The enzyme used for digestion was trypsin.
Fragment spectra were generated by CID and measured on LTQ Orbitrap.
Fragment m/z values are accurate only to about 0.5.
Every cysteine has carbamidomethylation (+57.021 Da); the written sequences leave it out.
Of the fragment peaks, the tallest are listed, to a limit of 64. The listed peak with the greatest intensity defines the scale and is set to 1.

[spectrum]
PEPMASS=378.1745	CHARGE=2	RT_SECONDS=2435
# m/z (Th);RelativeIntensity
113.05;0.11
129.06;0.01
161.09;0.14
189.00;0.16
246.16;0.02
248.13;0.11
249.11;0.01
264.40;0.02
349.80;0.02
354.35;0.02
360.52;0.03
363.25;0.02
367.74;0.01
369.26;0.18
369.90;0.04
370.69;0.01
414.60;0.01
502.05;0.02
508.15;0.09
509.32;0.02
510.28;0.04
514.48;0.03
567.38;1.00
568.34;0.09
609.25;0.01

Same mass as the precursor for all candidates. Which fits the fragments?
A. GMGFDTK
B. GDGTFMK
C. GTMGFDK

Best fit: A

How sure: 99%
Fragment annotation: a2 at 161.09 | b2 at 189.00 | b3 at 246.16 | y2 at 248.13 | y6++ at 349.80 | y3 at 363.25 | precursor-H2O++ at 369.26 | precursor-NH3++ at 369.90 | b5 at 508.15 | b5 isotope at 509.32 | y4 at 510.28 | y5 at 567.38 | y5 isotope at 568.34 | b6 at 609.25